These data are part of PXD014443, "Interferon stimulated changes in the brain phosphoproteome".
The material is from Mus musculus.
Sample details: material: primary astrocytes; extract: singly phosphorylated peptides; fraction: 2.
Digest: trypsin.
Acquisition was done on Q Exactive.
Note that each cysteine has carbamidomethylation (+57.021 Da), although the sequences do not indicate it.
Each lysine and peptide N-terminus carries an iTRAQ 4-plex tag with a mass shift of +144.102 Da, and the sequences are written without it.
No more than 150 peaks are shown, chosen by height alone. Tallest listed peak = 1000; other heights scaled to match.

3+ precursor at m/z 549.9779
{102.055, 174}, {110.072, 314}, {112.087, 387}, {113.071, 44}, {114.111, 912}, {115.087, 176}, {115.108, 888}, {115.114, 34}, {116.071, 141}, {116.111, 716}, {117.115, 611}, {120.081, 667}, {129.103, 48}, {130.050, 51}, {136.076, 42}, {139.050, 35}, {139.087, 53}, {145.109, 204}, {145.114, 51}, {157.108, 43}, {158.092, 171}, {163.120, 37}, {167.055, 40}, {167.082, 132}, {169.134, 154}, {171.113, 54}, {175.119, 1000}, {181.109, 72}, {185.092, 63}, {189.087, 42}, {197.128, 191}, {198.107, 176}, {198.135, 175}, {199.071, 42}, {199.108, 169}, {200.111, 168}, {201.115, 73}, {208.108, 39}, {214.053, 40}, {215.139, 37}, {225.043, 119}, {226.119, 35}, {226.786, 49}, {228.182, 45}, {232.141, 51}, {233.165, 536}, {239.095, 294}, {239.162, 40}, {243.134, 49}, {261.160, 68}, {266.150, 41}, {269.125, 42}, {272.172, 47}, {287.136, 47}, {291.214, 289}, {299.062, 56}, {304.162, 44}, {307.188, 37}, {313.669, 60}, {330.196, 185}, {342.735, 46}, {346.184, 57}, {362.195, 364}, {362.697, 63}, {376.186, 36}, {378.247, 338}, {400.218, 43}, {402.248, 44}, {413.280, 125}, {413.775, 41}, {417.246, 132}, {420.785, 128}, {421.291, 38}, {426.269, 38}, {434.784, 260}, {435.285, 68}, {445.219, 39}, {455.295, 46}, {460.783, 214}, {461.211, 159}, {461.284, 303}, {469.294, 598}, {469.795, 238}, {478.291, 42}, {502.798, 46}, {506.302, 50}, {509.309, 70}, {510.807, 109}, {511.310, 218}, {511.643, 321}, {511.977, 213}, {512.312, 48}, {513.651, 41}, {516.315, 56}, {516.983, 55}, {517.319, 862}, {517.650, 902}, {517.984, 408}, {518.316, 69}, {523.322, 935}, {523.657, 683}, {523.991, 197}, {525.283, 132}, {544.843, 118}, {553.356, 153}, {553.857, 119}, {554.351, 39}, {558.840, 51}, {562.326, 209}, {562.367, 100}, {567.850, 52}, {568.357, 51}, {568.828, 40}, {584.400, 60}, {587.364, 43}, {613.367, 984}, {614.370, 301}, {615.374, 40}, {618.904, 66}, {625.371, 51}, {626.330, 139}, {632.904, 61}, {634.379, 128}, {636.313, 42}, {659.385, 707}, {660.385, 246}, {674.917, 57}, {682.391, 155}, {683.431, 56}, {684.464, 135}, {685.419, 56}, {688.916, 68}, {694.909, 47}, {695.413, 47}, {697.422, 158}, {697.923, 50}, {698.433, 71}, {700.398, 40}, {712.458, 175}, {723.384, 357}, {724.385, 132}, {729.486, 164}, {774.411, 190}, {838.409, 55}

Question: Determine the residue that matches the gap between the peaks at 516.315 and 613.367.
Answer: The gap comes to 97.052. The residue that fits is proline (P), residue mass 97.053.

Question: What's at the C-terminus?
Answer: Residue: arginine (R).

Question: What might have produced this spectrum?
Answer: RLLGQRS(+79.97)PVLER
Reliability: near certain

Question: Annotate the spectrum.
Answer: y1 = 175.119 | y2 = 304.162 | y3 = 417.246 | y4 = 516.315 | y5 = 613.367 | y5++ = 307.188 | b4 = 584.400 | b5 = 712.458 | b6++ = 434.784 | y1-H2O = 157.108 | y1-NH3 = 158.092 | y2-NH3 = 287.136 | y3-NH3 = 400.218 | y6-H3PO4 = 682.391 | y10-H3PO4++ = 568.828 | y11-H3PO4++ = 625.371 | b6-NH3++ = 426.269 | b7-H3PO4++ = 469.294 | a5 = 684.464 | p-H3PO4+++ = 517.319 | E immonium = 102.055 | R-NH3 immonium = 112.087 | tag ion = 145.109 | tag reporter = 114.111 | tag reporter = 115.108 | tag reporter = 115.114 | tag reporter = 116.111 | tag reporter = 117.115 | b6++ 13C = 435.285 | b7-H3PO4++ 13C = 469.795 | p-H3PO4+++ 13C = 517.650 | p-H3PO4+++ 13C2 = 517.984 | p-H3PO4+++ 13C3 = 518.316 | y5 13C = 614.370 | y5 13C2 = 615.374

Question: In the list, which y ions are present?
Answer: y1, y2, y3, y4 and y5.

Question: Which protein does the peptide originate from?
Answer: Synaptopodin (Synpo, Q8CC35), residues 529 to 540.